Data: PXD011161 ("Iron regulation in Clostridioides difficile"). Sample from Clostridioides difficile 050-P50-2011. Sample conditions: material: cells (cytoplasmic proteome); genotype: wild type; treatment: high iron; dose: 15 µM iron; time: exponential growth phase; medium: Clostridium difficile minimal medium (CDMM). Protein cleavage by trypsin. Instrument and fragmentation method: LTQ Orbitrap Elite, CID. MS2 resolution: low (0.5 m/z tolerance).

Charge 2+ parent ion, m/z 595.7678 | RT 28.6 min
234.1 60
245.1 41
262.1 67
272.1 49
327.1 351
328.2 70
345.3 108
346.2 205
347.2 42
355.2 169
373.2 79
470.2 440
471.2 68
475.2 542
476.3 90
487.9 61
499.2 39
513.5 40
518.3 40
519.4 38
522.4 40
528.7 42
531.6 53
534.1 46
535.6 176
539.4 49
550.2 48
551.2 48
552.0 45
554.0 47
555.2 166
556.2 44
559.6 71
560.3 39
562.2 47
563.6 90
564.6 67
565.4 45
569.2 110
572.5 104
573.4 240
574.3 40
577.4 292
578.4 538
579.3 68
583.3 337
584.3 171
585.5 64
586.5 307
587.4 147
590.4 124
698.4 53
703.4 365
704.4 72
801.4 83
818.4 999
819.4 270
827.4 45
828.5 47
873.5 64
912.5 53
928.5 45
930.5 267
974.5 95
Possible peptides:
- ESGVDIDEGNR: very high
Precursor error: -0.1 ppm; Bond coverage: 6 of 10; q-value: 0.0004; Measured neutral mass: 1189.521 Da
Peak assignments: y2-NH3 272.1, a4 345.3, y3 346.2, b4-H2O 355.2, b4 373.2, b5-H2O 470.2, b5-H2O iso1 471.2, y4 475.2, y4 iso1 476.3, b6-H2O 583.3, b6-H2O iso1 584.3, precursor-H2O++ 586.5, y5 590.4, b7-H2O 698.4, y6 703.4, y6 iso1 704.4, y7-NH3 801.4, y7 818.4, y7 iso1 819.4, b8-H2O 827.4, y9 974.5